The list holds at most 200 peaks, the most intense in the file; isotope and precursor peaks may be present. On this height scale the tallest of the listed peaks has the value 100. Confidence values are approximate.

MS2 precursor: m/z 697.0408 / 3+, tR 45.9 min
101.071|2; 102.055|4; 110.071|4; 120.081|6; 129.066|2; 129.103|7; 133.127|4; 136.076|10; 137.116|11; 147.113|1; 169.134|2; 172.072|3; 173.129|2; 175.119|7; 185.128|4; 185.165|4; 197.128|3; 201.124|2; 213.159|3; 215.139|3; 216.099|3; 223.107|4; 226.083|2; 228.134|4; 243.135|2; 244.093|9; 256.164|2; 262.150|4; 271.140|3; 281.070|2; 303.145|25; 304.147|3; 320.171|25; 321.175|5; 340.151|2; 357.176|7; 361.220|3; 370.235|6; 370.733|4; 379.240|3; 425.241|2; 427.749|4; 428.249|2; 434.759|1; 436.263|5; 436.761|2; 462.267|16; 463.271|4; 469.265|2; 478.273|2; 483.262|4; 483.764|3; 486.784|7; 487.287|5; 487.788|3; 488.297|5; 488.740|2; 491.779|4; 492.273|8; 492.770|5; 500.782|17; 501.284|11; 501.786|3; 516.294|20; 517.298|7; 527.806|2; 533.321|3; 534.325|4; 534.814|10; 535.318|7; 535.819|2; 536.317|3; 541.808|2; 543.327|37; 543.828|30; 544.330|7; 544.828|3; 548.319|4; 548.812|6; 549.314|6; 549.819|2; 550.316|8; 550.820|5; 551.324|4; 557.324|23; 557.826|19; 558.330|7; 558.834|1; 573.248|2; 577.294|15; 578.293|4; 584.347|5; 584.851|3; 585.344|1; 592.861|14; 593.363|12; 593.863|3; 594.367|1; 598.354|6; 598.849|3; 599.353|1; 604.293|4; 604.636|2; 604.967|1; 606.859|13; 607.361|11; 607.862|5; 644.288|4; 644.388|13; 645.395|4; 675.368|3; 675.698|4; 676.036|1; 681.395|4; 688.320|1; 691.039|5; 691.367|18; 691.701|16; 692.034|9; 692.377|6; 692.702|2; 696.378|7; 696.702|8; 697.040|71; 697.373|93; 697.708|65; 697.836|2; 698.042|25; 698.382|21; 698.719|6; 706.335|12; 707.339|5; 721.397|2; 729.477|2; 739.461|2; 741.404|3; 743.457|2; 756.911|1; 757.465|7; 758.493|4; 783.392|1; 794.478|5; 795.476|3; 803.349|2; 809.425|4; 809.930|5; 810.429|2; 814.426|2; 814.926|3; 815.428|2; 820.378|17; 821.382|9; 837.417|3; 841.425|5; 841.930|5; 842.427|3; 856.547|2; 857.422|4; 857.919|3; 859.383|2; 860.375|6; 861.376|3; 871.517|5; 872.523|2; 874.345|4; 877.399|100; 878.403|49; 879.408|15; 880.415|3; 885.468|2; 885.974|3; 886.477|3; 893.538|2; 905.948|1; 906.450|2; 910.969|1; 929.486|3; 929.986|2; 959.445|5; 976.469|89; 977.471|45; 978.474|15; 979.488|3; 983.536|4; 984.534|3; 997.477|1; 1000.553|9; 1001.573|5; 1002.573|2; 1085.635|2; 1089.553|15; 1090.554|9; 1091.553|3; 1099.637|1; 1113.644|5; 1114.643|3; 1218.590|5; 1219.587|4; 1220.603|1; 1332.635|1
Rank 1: YRPVKLNEIVGNEDTVSR
Chance of being right: 99%
PTMs: none
Theoretical neutral mass: 2088.0964 Da
Mass error: +2.0 ppm
Explained intensity: 74%
Cleavages seen: 15 of 17
Source protein: Replication factor C subunit 2 (RFC2, P35250)
Position in protein: 42-59
Taxon: Homo sapiens
Order not fixed by the main ion series: Y1-R2, P3-V4
Annotated peaks: 102.06 = imm. E, 136.08 = imm. Y, 169.13 = PV-CO internal, 172.07 = GN internal, 173.13 = TV-CO internal, 175.12 = y1, 185.17 = IV-CO internal, 197.13 = PV internal, 201.12 = TV internal, 213.16 = IV internal, 215.14 = EI-CO internal, 216.10 = NE-CO internal, 226.08 = NE-H2O internal, 228.13 = LN internal, 243.14 = EI internal, 244.09 = NE internal, 262.15 = y2, 271.14 = VGN internal, 303.15 = b2-NH3, 304.15 = b2-NH3 iso1, 320.17 = b2, 321.18 = b2 iso1, 357.18 = LNE internal, 361.22 = y3, 370.24 = b6-H2O²⁺, 370.73 = b6-H2O²⁺ iso1, 379.24 = b6²⁺, 427.75 = b7-NH3²⁺, 428.25 = b7-NH3²⁺ iso1, 436.26 = b7²⁺, 436.76 = b7²⁺ iso1, 462.27 = y4, 463.27 = y4 iso1, 488.30 = a4, 488.74 = y9²⁺, 491.78 = b8-H2O²⁺, 492.27 = b8-NH3²⁺, 492.77 = b8-NH3²⁺ iso1, 500.78 = b8²⁺, 501.28 = b8²⁺ iso1, 501.79 = b8²⁺ iso2, 516.29 = b4, 517.30 = b4 iso1, 548.32 = b9-H2O²⁺, 548.81 = b9-NH3²⁺, 549.31 = b9-NH3²⁺ iso1, 549.82 = b9-NH3²⁺ iso2, 557.32 = b9²⁺, 557.83 = b9²⁺ iso1, 558.33 = b9²⁺ iso2, 558.83 = b9²⁺ iso3, 577.29 = y5, 578.29 = y5 iso1, 598.35 = b10-NH3²⁺, 606.86 = b10²⁺, 607.36 = b10²⁺ iso1, 607.86 = b10²⁺ iso2, 644.39 = b5, 645.40 = b5 iso1, 681.40 = PVKLNE internal, 688.32 = y6-H2O, 691.04 = precursor-H2O³⁺, 691.37 = precursor-NH3³⁺, 691.70 = precursor-NH3³⁺ iso1, 692.03 = precursor-NH3³⁺ iso2, 697.04 = precursor³⁺, 697.37 = precursor³⁺ iso1, 697.71 = precursor³⁺ iso2, 698.04 = precursor³⁺ iso3, 706.34 = y6, 707.34 = y6 iso1, 729.48 = a6, 739.46 = b6-H2O, 756.91 = b13²⁺, 757.47 = b6, 803.35 = y7-NH3, 814.43 = b14²⁺, 814.93 = b14²⁺ iso1, 815.43 = b14²⁺ iso2, 820.38 = y7, 821.38 = y7 iso1, 859.38 = y8-H2O, 860.38 = y8-NH3, 861.38 = y8-NH3 iso1, 871.52 = b7, 872.52 = b7 iso1, 877.40 = y8, 878.40 = y8 iso1, 879.41 = y8 iso2, 880.42 = y8 iso3, 885.47 = y16²⁺, 885.97 = y16²⁺ iso1, 886.48 = y16²⁺ iso2, 959.45 = y9-NH3, 976.47 = y9, 977.47 = y9 iso1, 978.47 = y9 iso2, 983.54 = b8-NH3, 984.53 = b8-NH3 iso1, 1000.55 = b8, 1089.55 = y10, 1090.55 = y10 iso1, 1091.55 = y10 iso2, 1113.64 = b9, 1114.64 = b9 iso1, 1218.59 = y11, 1219.59 = y11 iso1, 1332.64 = y12

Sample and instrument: Species sampled: Homo sapiens. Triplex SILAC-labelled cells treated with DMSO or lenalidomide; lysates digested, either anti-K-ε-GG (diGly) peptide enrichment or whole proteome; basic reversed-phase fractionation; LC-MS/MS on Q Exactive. Conditions of this sample: extract: whole proteome; method: triplex SILAC (light/medium/heavy), basic reversed-phase fractionation, Q Exactive; silac mix: light DMSO, medium lenalidomide 1 uM, heavy lenalidomide 10 uM; fraction: 05. Digestion of the proteins employed trypsin. Peptide fragmentation: HCD.